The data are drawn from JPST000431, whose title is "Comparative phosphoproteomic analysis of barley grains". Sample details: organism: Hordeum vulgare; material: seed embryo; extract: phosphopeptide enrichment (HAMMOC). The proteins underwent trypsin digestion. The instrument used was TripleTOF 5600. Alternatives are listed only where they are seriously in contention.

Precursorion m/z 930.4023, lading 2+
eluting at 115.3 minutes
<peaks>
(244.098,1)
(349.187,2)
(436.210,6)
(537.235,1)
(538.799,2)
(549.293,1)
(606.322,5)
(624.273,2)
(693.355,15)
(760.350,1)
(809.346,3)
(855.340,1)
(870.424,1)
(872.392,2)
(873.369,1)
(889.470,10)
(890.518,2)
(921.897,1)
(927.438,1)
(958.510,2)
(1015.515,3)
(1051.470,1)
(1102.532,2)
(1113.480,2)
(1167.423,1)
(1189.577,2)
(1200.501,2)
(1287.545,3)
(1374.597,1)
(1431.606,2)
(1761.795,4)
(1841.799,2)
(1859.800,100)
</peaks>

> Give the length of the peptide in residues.
Peptide length = 19 residues.

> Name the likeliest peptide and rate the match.
ELGEGSSSGS[Phospho]PVSGLSSSR [near certain, 98%]

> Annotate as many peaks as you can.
[(349.187, "y3"), (436.210, "y4"), (549.293, "y5"), (606.322, "y6"), (693.355, "y7"), (760.350, "y17-H3PO4++"), (809.346, "y17++"), (873.369, "b10-H3PO4"), (889.470, "y9"), (921.897, "precursor-NH3++"), (958.510, "y10-H3PO4"), (1015.515, "y11-H3PO4"), (1102.532, "y12-H3PO4"), (1113.480, "y11"), (1189.577, "y13-H3PO4"), (1287.545, "y13"), (1374.597, "y14"), (1431.606, "y15"), (1859.800, "precursor")]

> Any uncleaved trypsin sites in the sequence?
Zero missed sites.